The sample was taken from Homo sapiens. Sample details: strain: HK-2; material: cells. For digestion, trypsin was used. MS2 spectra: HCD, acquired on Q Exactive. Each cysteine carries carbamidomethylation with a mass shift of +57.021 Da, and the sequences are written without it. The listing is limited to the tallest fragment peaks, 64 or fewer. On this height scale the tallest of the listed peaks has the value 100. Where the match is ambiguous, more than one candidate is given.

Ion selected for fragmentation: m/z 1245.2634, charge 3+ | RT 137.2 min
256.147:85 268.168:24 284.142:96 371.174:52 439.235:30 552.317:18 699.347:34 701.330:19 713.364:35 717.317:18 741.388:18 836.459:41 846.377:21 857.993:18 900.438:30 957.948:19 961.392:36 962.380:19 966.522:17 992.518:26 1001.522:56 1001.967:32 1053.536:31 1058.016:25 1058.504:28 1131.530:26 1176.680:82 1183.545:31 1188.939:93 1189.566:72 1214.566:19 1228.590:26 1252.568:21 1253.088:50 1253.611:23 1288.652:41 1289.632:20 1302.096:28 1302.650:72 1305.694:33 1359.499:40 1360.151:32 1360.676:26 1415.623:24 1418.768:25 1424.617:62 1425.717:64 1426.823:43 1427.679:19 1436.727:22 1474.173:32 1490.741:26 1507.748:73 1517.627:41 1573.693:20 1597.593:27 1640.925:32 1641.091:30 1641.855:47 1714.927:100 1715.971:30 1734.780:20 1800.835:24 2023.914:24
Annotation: {"439.235": "y3", "552.317": "y4", "836.459": "y6", "992.518": "y8", "1288.652": "y12", "1425.717": "y13", "713.364": "y13(2+)", "900.438": "y16(2+)", "957.948": "y17(2+)", "1058.016": "y19(2+)", "1131.530": "y20(2+)", "1252.568": "y22(2+)", "268.168": "b3", "1415.623": "y25-NH3(2+)", "1214.566": "b21-H2O(2+)"}
Peptide call: GLPWSCSVEDVQNFLSDCTIHD(-18.01)GAAGVHFIYTR
Assignment confidence: 35%
Other candidates: none